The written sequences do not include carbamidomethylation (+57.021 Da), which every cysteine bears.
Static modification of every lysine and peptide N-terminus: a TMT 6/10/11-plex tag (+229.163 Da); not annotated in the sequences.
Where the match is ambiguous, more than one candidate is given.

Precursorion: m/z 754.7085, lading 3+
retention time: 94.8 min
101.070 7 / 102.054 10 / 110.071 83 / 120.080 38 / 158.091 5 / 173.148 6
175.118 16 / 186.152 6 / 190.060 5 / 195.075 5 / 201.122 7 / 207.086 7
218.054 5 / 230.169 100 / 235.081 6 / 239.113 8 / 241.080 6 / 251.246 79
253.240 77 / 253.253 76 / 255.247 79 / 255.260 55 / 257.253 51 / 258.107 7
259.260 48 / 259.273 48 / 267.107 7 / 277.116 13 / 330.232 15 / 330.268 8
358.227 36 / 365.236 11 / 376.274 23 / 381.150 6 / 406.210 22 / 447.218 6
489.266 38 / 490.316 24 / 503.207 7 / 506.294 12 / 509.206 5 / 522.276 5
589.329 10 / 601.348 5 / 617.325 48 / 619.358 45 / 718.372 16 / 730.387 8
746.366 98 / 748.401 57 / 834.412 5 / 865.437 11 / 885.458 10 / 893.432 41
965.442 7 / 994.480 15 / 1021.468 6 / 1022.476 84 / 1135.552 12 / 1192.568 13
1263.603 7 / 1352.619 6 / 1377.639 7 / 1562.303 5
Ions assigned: 230.17 intact tag, 746.37 b4, 1022.48 b6, 110.07 imm(H), 748.40 y4, 617.33 b3, 619.36 y3, 893.43 b5, 489.27 b2, 120.08 imm(F), 358.23 b1, 490.32 y2, 376.27 y1, 718.37 a4, 330.23 a1, 994.48 a6, 277.12 internal-EF, 1135.55 b7, 865.44 a5, 102.05 imm(E), 589.33 a3, 885.46 y5, 730.39 y4-H2O, 239.11 internal-HE-CO, 101.07 imm(Q), 258.11 internal-QE, 267.11 internal-HE, 447.22 internal-FEIG, 381.15 internal-NHE, 601.35 y3-H2O
Candidates, best first:
- QMQEFEIGANHEENK: 99%
Modified residues: only the fixed ones
Molecular formula: C91[13C]8H154N24[15N]2O32S
Theoretical neutral mass: 2261.1152 Da
Source protein: Vitellogenin domain-containing protein (MGAL_10B068583, A0A8B6DJL7)
Protein positions: 1528-1542
Organism: Mytilus galloprovincialis
Measured neutral mass: 2261.104 Da
Residues the ladder does not order: G8-N10

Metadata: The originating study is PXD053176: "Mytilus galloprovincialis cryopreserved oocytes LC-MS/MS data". Sample organism: Mytilus galloprovincialis. The sample: material: oocytes; multiplexed conditions: seawater control, DMSO 1.5 M, ethylene glycol 1.5 M, each cryoprotectant with flash freezing or monitored slow freezing; fraction: 1. Proteolysis: trypsin. The spectra were recorded on LTQ Orbitrap Elite.